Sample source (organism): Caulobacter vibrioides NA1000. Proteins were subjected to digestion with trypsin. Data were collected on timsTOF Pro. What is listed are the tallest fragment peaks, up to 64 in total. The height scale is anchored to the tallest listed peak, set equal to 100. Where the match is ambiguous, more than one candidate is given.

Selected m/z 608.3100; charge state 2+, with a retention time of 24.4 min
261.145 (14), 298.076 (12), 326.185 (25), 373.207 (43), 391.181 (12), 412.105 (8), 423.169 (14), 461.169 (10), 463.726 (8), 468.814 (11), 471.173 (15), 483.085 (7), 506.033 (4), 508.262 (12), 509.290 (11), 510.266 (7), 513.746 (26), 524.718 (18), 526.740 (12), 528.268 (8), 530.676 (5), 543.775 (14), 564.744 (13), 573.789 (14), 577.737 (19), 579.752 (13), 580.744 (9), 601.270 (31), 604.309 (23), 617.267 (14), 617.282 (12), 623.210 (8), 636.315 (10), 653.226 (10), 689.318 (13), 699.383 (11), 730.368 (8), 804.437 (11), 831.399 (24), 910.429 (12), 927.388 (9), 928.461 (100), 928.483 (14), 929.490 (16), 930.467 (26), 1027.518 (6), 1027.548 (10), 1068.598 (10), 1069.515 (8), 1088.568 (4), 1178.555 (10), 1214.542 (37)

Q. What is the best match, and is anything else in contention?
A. TSVPTLDEPEK [confident, 99%]

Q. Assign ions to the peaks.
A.
- y8, 928.461
- y3, 373.207
- y7, 831.399
- int(DEPE), 471.173
- y5, 617.282
- y6, 730.368
- b10, 1069.515
- y9, 1027.518

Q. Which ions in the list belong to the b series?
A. b10.

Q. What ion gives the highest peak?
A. m/z 928.461 is identified as y8, representing the last 8 residues (PTLDEPEK), charge 1+.